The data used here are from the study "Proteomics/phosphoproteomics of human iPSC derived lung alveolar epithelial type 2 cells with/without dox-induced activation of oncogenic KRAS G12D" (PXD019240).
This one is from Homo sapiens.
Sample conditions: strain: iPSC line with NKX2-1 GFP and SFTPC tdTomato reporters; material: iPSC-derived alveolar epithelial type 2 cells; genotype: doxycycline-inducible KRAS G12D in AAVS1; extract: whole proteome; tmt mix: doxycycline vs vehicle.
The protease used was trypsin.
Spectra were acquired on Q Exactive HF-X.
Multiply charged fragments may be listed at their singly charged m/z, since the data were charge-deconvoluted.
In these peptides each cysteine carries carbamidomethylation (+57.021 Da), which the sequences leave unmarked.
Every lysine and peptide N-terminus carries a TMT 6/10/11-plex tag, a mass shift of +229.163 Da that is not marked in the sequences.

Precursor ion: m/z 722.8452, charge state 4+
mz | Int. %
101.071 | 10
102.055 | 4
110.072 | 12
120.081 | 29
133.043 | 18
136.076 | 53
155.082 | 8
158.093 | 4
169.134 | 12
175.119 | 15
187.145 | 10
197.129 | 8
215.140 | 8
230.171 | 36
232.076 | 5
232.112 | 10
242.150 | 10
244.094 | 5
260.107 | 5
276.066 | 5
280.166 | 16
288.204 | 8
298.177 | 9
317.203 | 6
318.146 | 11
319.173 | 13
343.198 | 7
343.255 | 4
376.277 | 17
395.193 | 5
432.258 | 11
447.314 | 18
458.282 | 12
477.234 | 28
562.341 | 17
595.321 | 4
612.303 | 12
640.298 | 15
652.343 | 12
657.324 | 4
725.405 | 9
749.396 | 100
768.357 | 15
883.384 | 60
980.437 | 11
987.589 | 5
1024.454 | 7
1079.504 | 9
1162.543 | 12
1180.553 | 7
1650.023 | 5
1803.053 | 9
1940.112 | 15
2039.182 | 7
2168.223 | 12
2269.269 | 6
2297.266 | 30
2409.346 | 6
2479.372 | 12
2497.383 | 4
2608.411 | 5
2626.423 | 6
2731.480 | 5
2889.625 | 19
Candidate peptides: {"SCYQDPVTLQLACVCDPGYIGSR": "99%"}
Mods: only the fixed ones; Calculated monoisotopic mass: 2887.3506 Da; Error: +0.4 ppm; Backbone bonds with an ion: 15 of 22; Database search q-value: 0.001; Protein's organism: Homo sapiens
Peak assignments: y1+ +R = 175.12 | y3+ +GS = 319.17 | y4+ +I = 432.26 | y5+ +Y = 595.32 | y6+ +G = 652.34 | y7+ +P = 749.40 | y9+ +CD = 1024.45 | b1+ +S = 317.20 | b2+ +C = 477.23 | b3+ +Y = 640.30 | b4+ +Q = 768.36 | b5+ +D = 883.38 | b6+ +P = 980.44 | b7+ +V = 1079.50 | b8+ +T = 1180.55 | y1-NH3+ = 158.09 | b8-H2O+ = 1162.54 | a3+ = 612.30 | internal PG = 155.08 | internal PV-CO = 169.13 | internal TL-CO = 187.15 | internal PV = 197.13 | internal TL = 215.14 | internal AC = 232.08 | internal CV-CO = 232.11 | internal LQ = 242.15 | internal QD = 244.09 | internal CV = 260.11 | internal CD = 276.07 | internal PVT-H2O = 280.17 | internal PVT = 298.18 | internal PGY = 318.15 | internal TLQ = 343.20 | imm. Q = 101.07 | imm. C(cam) = 133.04 | imm. Y = 136.08 | intact tag = 230.17